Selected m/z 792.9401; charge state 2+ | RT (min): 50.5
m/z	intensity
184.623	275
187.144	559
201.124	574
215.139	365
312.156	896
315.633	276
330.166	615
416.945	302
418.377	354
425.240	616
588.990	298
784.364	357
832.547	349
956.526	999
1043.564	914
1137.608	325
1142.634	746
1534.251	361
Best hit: DITIVSPEIIDELK
Probability: 0.90
Other candidates: none found
Modified residues: none; Chemical formula: C71H121N15O25; Calculated monoisotopic mass: 1583.8658 Da; Explained intensity: 68%; Species: Chlorobaculum tepidum; Order not fixed by the main ion series: D1-T3, P7-K14
Fragment annotation: y8 956.526, y9 1043.564, y10 1142.634, b3 330.166, b3-H2O 312.156, b4-H2O 425.240, a2 201.124, int(IT-CO) 187.144, int(IT) 215.139

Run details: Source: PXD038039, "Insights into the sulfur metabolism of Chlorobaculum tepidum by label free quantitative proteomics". Derived from Chlorobaculum tepidum TLS. Experimental condition: material: extracellular sulfur globules; time: 40 hours post incubation. The proteins were cleaved with trypsin. Fragmentation was done with HCD.